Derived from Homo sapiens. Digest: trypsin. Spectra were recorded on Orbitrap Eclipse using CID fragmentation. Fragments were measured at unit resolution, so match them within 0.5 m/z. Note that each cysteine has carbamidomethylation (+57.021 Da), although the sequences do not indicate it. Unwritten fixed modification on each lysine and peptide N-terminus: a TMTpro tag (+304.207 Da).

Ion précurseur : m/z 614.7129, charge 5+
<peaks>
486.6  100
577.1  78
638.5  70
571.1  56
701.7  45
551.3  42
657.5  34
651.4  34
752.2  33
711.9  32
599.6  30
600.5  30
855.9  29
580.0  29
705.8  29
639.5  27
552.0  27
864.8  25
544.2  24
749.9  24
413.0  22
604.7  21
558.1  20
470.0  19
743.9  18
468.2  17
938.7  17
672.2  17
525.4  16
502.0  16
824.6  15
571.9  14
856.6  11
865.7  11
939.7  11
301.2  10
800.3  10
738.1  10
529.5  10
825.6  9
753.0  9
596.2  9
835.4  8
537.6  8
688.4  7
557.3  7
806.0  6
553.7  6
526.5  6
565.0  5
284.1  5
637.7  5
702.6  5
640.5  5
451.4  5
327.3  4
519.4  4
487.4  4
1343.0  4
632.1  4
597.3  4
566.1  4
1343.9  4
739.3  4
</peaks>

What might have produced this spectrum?
GYIWNYGAIPQTWEDPGHNDK
Certainty: confident

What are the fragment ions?
- b4 2+, 413.0
- y1, 451.4
- y6 2+, 486.6
- b2, 525.4
- b2 isotope, 526.5
- b6 2+, 551.3
- y12 3+, 577.1
- b7 2+, 580.0
- b3, 638.5
- b3 isotope, 639.5
- y15 3+, 657.5
- y9 2+, 701.7
- y10 2+, 752.2
- y4-NH3, 800.3
- b4, 824.6
- b4 isotope, 825.6
- b12 2+, 835.4
- y12 2+, 864.8
- b5, 938.7
- b5 isotope, 939.7

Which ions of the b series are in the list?
b2, b3, b4, b5, b6, b7 and b12.

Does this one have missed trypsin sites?
No, none.